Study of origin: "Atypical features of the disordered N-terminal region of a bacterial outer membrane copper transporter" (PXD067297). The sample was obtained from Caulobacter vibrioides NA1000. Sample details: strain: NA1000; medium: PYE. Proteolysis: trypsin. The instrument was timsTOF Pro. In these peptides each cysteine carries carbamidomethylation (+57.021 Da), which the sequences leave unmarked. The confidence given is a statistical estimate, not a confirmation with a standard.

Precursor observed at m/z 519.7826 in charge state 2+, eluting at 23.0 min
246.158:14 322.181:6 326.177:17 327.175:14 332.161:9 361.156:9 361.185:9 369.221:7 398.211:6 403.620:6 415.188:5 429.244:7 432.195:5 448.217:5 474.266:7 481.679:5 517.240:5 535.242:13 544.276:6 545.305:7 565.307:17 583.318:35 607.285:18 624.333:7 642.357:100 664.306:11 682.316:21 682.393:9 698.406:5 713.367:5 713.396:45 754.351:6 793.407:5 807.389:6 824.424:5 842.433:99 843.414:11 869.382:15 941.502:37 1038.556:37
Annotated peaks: 246.16 y2, 361.19 y3, 474.27 y4, 545.31 y5, 642.36 y6, 713.40 y7, 842.43 y8, 941.50 y9, 326.18 b3, 565.31 b6, 793.41 b8, 824.42 y8-H2O, 1038.56 prec
First choice: PVEAPAIDAR
Confidence in the match: 99%
PTMs: none
Monoisotopic mass: 1037.5506 Da
Matched intensity: 61%
Bonds covered: 8 of 9
Protein's organism: Caulobacter vibrioides
Measured neutral mass: 1037.551 Da
Termini: one end was not made by the enzyme